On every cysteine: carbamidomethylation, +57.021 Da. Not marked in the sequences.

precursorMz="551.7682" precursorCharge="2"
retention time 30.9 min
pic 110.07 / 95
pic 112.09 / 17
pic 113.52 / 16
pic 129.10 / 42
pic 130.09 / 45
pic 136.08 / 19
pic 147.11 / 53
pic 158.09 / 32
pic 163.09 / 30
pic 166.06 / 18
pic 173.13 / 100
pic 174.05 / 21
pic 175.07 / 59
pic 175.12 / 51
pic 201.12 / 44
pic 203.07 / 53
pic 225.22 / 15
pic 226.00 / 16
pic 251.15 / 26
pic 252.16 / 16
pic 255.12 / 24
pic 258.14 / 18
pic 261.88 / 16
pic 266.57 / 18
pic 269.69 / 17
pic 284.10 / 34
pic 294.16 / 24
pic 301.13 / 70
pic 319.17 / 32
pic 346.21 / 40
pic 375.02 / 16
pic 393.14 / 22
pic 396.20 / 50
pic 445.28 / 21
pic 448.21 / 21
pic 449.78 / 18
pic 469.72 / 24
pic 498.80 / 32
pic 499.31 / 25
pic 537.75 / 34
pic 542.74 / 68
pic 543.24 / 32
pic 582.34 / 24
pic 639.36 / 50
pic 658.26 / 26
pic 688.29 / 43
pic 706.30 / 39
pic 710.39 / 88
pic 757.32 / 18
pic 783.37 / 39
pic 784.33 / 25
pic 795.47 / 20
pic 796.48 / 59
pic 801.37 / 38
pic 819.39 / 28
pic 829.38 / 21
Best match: DSW(+3.99)AGHVAQK
Chance of being right: 90%
Chemical formula: C47H71N15O16
Calculated mass: 1101.5203 Da
Explained intensity: 35%
Backbone bonds with an ion: 7 of 9
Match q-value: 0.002
Measured neutral mass: 1101.522 Da
Order not shown by the fragments: D1-S2, A8-Q9
Labelled peaks:
pic 110.07 / 95 = imm H
pic 112.09 / 17 = ?
pic 113.52 / 16 = ?
pic 129.10 / 42 = y1-H2O
pic 130.09 / 45 = y1-NH3
pic 136.08 / 19 = ?
pic 147.11 / 53 = y1
pic 158.09 / 32 = ?
pic 163.09 / 30 = ?
pic 166.06 / 18 = ?
pic 173.13 / 100 = ?
pic 174.05 / 21 = ?
pic 175.07 / 59 = a2
pic 175.12 / 51 = ?
pic 201.12 / 44 = ?
pic 203.07 / 53 = b2
pic 225.22 / 15 = ?
pic 226.00 / 16 = ?
pic 251.15 / 26 = ?
pic 252.16 / 16 = ?
pic 255.12 / 24 = ?
pic 258.14 / 18 = y2-NH3
pic 261.88 / 16 = ?
pic 266.57 / 18 = ?
pic 269.69 / 17 = ?
pic 284.10 / 34 = ?
pic 294.16 / 24 = internal GHV
pic 301.13 / 70 = ?
pic 319.17 / 32 = ?
pic 346.21 / 40 = y3
pic 375.02 / 16 = ?
pic 393.14 / 22 = b3
pic 396.20 / 50 = ?
pic 445.28 / 21 = y4
pic 448.21 / 21 = ?
pic 449.78 / 18 = ?
pic 469.72 / 24 = ?
pic 498.80 / 32 = ?
pic 499.31 / 25 = ?
pic 537.75 / 34 = ?
pic 542.74 / 68 = ?
pic 543.24 / 32 = ?
pic 582.34 / 24 = y5
pic 639.36 / 50 = y6
pic 658.26 / 26 = b6
pic 688.29 / 43 = ?
pic 706.30 / 39 = ?
pic 710.39 / 88 = y7
pic 757.32 / 18 = b7
pic 783.37 / 39 = ?
pic 784.33 / 25 = ?
pic 795.47 / 20 = ?
pic 796.48 / 59 = ?
pic 801.37 / 38 = ?
pic 819.39 / 28 = ?
pic 829.38 / 21 = ?

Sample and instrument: Digestion was done with trypsin. Fragmentation was done with HCD.